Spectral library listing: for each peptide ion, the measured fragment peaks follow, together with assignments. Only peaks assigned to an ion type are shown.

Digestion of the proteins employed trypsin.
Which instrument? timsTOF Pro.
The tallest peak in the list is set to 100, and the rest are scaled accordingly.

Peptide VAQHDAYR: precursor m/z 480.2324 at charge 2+
253.090[4] = HD internal,321.153[9] = y2-NH3,324.125[4] = HDA internal,331.154[19] = y5^2,338.179[8] = y2,381.146[3] = QHD internal,386.176[8] = y6-H2O^2,386.669[25] = y6-NH3^2,409.213[45] = y3,430.696[9] = y7^2
452.182[7] = AQHD internal,487.190[4] = HDAY internal,506.227[4] = y4-H2O,507.216[10] = y4-NH3,524.239[96] = y4,534.223[3] = b5-NH3,551.250[3] = b5,643.287[4] = y5-H2O,644.273[17] = y5-NH3,661.296[100] = y5
771.347[4] = y6-H2O,772.330[21] = y6-NH3,789.353[44] = y6,843.362[9] = y7-NH3,860.390[28] = y7
Certainty: 0.99